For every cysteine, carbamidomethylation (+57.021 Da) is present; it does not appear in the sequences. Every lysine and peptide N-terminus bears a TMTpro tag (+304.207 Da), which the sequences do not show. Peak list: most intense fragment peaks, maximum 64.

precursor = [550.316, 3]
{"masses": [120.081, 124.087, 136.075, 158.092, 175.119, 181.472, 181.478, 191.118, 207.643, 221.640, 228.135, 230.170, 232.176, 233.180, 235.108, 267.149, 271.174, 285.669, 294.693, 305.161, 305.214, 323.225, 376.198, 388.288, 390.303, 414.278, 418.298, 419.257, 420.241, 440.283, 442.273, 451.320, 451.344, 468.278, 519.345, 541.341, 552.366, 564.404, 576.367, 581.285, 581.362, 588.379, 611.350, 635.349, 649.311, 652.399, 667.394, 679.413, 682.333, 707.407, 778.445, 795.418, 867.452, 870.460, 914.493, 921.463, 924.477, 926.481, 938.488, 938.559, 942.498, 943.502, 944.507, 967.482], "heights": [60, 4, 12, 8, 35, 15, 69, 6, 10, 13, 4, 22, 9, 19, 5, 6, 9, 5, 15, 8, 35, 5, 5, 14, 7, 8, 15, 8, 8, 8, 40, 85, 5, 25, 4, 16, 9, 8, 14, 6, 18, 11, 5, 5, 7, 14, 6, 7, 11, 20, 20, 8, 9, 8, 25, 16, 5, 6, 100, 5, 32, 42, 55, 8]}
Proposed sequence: HVFFFDTK (confidence 85%); or another sequence or form (confidence 15%)
PTMs: only the fixed ones | Chemical formula: C68[13C]14H119N13[15N]4O18 | Share of listed intensity explained: 30% | Observed mass: 1647.926 Da
Peak labels:
- y1, 451.320
- immonium F, 120.081
- y5-NH3, 944.507
- b1, 442.273
- intact tag, 305.214
- b2, 541.341
- b1 2+, 221.640
- y2, 552.366
- b2 2+, 271.174
- a1, 414.278
- y3, 667.394

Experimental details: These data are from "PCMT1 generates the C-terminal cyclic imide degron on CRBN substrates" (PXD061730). Species listed for the study: Homo sapiens and Mus musculus. Recorded for this sample: run type: fraction series; material: hippocampus; tmt channels: wild type and Crbn knockout mice (4 each); fraction: 7. Protein digestion was performed with trypsin. The instrument in this experiment was Orbitrap Eclipse; ions were fragmented by HCD.